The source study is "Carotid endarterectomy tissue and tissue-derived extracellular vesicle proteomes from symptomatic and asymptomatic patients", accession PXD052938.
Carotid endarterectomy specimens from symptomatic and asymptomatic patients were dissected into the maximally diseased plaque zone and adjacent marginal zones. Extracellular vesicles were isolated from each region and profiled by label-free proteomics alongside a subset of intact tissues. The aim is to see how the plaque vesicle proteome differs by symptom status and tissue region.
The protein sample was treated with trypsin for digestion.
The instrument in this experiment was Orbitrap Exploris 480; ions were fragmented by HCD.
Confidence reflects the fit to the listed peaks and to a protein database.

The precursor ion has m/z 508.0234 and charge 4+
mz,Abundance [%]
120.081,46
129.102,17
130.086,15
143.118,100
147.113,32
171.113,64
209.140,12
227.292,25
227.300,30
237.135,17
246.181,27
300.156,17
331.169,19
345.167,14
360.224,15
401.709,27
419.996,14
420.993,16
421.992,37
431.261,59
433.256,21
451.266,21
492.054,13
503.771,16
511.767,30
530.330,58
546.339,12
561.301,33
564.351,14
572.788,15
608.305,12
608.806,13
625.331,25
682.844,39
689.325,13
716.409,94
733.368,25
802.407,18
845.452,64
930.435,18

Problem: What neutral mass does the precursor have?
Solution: 2028.064 Da, calculated as (m/z − 1.00728) × 4.

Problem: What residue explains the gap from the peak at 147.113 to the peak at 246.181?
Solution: With a residue mass of 99.068, valine (V) matches the gap of 99.068.

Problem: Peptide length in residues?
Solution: Length: 17 residues.

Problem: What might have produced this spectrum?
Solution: HVLTLTDQVTRFNEEVK, 0.99

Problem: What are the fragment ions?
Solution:
mz,ion
120.08,imm F
129.10,y1-H2O
130.09,y1-NH3
147.11,y1
209.14,a2
237.14,b2
246.18,y2
433.26,b4-H2O
451.27,b4
503.77,parent-NH3++++
511.77,y8++
546.34,b5-H2O
561.30,y9++
564.35,b5
625.33,y10++
682.84,y11++
733.37,y12++